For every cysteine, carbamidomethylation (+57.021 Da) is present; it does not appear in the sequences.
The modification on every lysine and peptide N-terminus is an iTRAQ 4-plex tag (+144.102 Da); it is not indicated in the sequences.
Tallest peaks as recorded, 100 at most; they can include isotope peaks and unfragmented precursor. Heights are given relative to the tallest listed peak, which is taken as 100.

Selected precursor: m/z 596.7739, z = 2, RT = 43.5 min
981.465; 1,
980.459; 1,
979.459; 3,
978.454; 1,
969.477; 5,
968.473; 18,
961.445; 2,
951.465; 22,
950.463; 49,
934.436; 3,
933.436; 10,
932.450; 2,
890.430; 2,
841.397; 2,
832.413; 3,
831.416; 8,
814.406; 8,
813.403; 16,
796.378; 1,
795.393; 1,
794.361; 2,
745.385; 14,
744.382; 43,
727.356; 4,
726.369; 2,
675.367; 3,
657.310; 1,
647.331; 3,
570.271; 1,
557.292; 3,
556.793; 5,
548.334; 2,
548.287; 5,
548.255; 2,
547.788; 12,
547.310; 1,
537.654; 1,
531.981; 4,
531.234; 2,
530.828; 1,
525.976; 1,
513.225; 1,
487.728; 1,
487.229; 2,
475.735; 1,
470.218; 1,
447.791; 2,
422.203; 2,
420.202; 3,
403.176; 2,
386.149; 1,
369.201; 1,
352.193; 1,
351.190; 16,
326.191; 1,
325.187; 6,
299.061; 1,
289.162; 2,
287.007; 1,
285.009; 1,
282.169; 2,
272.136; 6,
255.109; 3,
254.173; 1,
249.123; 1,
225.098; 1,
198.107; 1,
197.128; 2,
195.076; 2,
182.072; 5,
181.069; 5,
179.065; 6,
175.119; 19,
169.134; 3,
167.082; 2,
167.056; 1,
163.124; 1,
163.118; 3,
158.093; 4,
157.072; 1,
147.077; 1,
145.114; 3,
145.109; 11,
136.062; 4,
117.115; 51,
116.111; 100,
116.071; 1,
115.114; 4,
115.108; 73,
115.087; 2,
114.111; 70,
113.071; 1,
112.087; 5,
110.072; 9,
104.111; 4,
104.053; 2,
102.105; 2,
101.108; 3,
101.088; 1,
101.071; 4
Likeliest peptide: HS[Phospho]PVQMNR (99%)
PTMs: phosphorylation on S2
Calculated mass: 1191.5342 Da
Error: -0.8 ppm
Bond coverage: 6 of 7
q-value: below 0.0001
Organism: Mus musculus
Order taken from the database: V4-Q5
Matched peaks: 101.071 = imm(Q) | 104.053 = imm(M) | 110.072 = imm(H) | 112.087 = imm(R-NH3) | 114.111 = reporter | 115.108 = reporter | 115.114 = reporter | 116.111 = reporter | 117.115 = reporter | 145.109 = whole tag | 158.093 = y1-NH3 | 175.119 = y1 | 254.173 = a1 | 272.136 = y2-NH3 | 282.169 = b1 | 289.162 = y2 | 325.187 = int PVQ | 326.191 = int PVQ isotope | 351.190 = b2-H3PO4 | 352.193 = b2-H3PO4 isotope | 403.176 = y3-NH3 | 420.202 = y3 | 531.234 = y4-NH3 | 547.310 = b4-H3PO4 | 547.788 = p-H3PO4(2+) | 548.287 = p-H3PO4(2+) isotope | 570.271 = int PVQMN | 647.331 = y5 | 675.367 = b5-H3PO4 | 727.356 = y6-NH3 | 744.382 = y6 | 745.385 = y6 isotope | 813.403 = y7-H3PO4 | 814.406 = y7-H3PO4 isotope

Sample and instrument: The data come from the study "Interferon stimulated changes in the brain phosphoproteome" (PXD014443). Sample: Mus musculus. Experimental condition: material: primary astrocytes; extract: singly phosphorylated peptides; fraction: 2. Protease: trypsin. The experiment used Q Exactive as its mass spectrometer.